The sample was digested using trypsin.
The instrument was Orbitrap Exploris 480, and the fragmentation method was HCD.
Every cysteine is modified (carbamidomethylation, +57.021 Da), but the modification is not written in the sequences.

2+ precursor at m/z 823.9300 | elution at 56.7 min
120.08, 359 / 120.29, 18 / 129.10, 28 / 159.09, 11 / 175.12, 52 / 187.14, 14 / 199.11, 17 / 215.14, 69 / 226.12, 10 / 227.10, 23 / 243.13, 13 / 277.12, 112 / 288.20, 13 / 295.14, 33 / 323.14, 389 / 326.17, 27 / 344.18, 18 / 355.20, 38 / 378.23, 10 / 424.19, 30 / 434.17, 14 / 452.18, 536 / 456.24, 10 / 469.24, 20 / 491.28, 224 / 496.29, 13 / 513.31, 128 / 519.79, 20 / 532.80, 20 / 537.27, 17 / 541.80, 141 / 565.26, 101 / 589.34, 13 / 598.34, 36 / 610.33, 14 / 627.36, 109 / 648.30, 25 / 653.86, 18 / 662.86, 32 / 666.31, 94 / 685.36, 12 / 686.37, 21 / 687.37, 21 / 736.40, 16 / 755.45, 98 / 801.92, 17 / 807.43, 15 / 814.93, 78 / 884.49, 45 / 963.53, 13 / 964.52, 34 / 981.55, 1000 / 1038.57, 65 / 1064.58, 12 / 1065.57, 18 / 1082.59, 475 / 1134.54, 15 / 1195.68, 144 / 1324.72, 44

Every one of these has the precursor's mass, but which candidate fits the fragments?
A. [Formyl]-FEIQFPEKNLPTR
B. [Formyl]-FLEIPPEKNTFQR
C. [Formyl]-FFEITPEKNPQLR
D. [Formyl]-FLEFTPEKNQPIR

C, which is [Formyl]-FFEITPEKNPQLR. Matched b and y ions: 2 for A, 2 for B, 21 for C and 15 for D.

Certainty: good
Peaks accounted for: {"y8": 981.55, "b3": 452.18, "y9": 1082.59, "b2": 323.14, "immonium F": 120.08, "y8++": 491.28, "y10": 1195.68, "y9++": 541.80, "y4": 513.31, "int. FE": 277.12, "y5": 627.36, "b4": 565.26, "y6": 755.45, "b5": 666.31, "precursor-H2O++": 814.93, "int. IT": 215.14, "y1": 175.12, "y7": 884.49, "y11": 1324.72, "int. PEK": 355.20, "y10++": 598.34, "y8-NH3": 964.52, "a2": 295.14, "y11++": 662.86, "a3": 424.19, "int. EIT-H2O": 326.17, "b5-H2O": 648.30, "int. PE": 227.10, "y9-H2O++": 532.80, "int. PEKN": 469.24, "y9-NH3": 1065.57, "y11-H2O++": 653.86, "int. EIT": 344.18, "int. TP": 199.11, "a4": 537.27, "y12++": 736.40, "b9": 1134.54, "int. IT-CO": 187.14, "y5-NH3": 610.33, "b3-H2O": 434.17, "y10-H2O++": 589.34, "int. EI": 243.13, "y4-NH3": 496.29, "y2": 288.20, "y8-H2O": 963.53, "y9-H2O": 1064.58, "int. TPEK": 456.24, "y6++": 378.23, "int. PQ": 226.12}